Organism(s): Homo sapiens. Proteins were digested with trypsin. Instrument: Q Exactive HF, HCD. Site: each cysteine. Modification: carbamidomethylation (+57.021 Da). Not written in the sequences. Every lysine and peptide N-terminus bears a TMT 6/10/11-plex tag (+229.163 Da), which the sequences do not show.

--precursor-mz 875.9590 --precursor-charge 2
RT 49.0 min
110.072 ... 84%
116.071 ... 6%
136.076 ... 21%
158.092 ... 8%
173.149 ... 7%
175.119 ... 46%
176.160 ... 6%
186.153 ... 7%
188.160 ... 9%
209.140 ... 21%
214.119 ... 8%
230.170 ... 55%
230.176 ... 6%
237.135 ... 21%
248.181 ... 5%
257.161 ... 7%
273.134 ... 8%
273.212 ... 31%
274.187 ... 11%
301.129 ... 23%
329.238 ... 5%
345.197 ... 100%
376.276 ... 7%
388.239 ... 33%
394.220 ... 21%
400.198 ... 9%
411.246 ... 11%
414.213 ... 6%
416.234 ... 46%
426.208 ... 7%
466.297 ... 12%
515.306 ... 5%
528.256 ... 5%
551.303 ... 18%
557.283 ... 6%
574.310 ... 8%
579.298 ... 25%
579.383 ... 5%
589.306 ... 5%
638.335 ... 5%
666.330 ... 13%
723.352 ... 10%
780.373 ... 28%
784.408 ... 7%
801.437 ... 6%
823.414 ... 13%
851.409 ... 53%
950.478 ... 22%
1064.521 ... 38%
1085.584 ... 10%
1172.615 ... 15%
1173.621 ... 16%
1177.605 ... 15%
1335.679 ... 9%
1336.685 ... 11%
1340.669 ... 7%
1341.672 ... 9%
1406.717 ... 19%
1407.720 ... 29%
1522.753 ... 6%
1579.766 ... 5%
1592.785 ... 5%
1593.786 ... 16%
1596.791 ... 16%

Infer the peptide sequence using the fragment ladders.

The precursor has m/z 875.9590 and charge 2+, which gives a neutral mass of 1749.903 Da.

y ladder, read from the C-terminal end, beginning with water plus a proton (19.018):
y1 175.119: +156.101 = R
y2 274.187: +99.068 = V
y3 411.246: +137.059 = H
y4 574.310: +163.064 = Y
y6 801.437: +227.127 = a mass that would fit A + R, or L/I + N, or Q + V
y? 1085.584: +284.147 = a mass that would fit F + H, or Q + R
y? 1172.615: +87.031 = S
y? 1335.679: +163.064 = Y
y? 1406.717: +71.038 = A
The whole peptide (MH+) lies 344.19 above the last y ion, matching D with the terminal +229.16

Stepping through the b ions from the N-terminus, beginning from a proton (1.007):
b1 345.197: +344.190 = D with the terminal +229.16
b2 416.234: +71.037 = A
b3 579.298: +163.064 = Y
b4 666.330: +87.032 = S
b5 723.352: +57.022 = G
b6 780.373: +57.021 = G
b7 851.409: +71.036 = A
b8 950.478: +99.069 = V
b9 1064.521: +114.043 = N
b10 1177.605: +113.084 = L/I
b11 1340.669: +163.064 = Y
From the final b ion to the full peptide (MH+, water subtracted): 392.23 = a gap, left open

Result: DAYSGGAVNLYHVR, 1749.900 Da (calculated). These steps cannot tell L from I.

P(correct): 99%
Assigned peaks:
b1: 345.20
immonium H: 110.07
whole tag: 230.17
b7: 851.41
y1: 175.12
b2: 416.23
b9: 1064.52
a2: 388.24
y13 iso1: 1407.72
b6: 780.37
b3: 579.30
internal-YH: 301.13
b8: 950.48
internal-HV: 237.14
y3-NH3: 394.22
immonium Y: 136.08
internal-HV-CO: 209.14
y13: 1406.72
a3: 551.30
y11 iso1: 1173.62
b10: 1177.61
y11: 1172.62
b4: 666.33
a7: 823.41
y3: 411.25
y12 iso1: 1336.69
y2: 274.19
y10: 1085.58
b5: 723.35
b11 iso1: 1341.67
y12: 1335.68
internal-YHV: 400.20
y4: 574.31
y1-NH3: 158.09
internal-YH-CO: 273.13
internal-VN: 214.12
b11: 1340.67
y2-NH3: 257.16
y6-NH3: 784.41
internal-LYH: 414.21
y6: 801.44
y4-NH3: 557.28
a4: 638.34
internal-NLYH: 528.26